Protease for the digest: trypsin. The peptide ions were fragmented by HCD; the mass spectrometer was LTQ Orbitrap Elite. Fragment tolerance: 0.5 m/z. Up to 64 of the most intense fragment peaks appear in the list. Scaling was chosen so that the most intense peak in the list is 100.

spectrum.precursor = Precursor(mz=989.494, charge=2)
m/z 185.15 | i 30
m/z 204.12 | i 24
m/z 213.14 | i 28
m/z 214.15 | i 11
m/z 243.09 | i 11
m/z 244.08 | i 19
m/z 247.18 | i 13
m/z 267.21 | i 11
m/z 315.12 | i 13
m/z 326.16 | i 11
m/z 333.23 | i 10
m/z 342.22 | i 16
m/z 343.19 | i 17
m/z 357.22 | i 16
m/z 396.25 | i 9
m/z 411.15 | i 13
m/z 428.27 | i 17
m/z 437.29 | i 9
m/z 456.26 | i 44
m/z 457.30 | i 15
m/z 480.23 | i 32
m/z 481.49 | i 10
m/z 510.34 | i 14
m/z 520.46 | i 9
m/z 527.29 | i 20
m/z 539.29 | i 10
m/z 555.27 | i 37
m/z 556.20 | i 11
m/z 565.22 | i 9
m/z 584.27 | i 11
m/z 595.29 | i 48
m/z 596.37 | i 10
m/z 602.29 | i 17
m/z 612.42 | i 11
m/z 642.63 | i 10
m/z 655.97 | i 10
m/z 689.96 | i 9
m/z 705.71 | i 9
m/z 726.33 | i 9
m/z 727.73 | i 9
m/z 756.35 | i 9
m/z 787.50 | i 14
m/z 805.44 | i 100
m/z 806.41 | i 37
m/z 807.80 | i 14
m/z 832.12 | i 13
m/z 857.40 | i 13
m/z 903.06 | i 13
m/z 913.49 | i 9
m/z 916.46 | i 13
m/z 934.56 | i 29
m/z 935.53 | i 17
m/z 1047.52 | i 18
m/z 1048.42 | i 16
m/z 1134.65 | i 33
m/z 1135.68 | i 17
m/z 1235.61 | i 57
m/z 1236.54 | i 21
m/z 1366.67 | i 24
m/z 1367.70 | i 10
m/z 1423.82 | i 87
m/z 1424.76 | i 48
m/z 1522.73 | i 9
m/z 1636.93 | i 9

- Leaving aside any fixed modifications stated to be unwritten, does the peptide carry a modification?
  Nope.

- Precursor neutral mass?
  First m/z − 1.00728, then × 2: 1976.973 Da.

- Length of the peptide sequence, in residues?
  Its length is 18 residues.

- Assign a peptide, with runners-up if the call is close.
  VLENVGMTSIEPIDFEGK
Certainty: high, 99%

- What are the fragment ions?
  185.15: a2
204.12: y2
213.14: b2
315.12: y3-H2O
333.23: y3
342.22: b3
428.27: a4
456.26: b4
457.30: b4 M+1
480.23: y4
527.29: a5
555.27: b5
556.20: b5 M+1
584.27: a6
595.29: y5
596.37: y5 M+1
612.42: b6
726.33: b7-NH3
787.50: y7-H2O
805.44: y7
806.41: y7 M+1
913.49: b9-H2O
916.46: y8-H2O
934.56: y8
935.53: y8 M+1
1047.52: y9
1134.65: y10
1135.68: y10 M+1
1235.61: y11
1236.54: y11 M+1
1366.67: y12
1367.70: y12 M+1
1423.82: y13
1424.76: y13 M+1
1522.73: y14
1636.93: y15

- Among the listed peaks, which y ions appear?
  y2, y3, y4, y5, y7, y8, y9, y10, y11, y12, y13, y14 and y15.

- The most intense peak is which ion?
  m/z 805.44 is due to y7, that is, the last 7 residues (PIDFEGK), charge 1+.